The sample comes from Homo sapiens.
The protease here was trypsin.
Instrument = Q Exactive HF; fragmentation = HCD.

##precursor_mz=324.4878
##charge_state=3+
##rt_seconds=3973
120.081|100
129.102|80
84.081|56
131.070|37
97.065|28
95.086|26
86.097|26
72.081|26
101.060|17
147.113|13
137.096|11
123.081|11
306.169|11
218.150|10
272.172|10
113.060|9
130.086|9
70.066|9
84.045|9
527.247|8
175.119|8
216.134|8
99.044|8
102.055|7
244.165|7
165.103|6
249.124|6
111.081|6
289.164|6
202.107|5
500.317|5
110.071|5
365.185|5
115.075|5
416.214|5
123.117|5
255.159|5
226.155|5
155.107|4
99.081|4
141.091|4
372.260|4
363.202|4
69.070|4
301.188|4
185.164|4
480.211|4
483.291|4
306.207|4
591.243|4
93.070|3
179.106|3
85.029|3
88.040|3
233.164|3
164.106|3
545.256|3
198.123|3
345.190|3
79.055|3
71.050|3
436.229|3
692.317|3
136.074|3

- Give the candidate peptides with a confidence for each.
  SKFEDM[Oxidation]AK (confidence 0.98)

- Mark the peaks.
  84.045 [imm E-H2O], 84.081 [imm K-NH3], 88.040 [imm D], 102.055 [imm E], 120.081 [imm F], 129.102 [y1-H2O], 130.086 [y1-NH3], 147.113 [y1], 198.123 [b2-H2O], 216.134 [b2], 218.150 [y2], 301.188 [y3-CH4SO], 345.190 [b3-H2O], 363.202 [b3], 365.185 [y3], 416.214 [y4-CH4SO], 480.211 [y4], 545.256 [y5-CH4SO], 591.243 [y5-H2O]

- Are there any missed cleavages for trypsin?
  Total missed: 1 (after K2).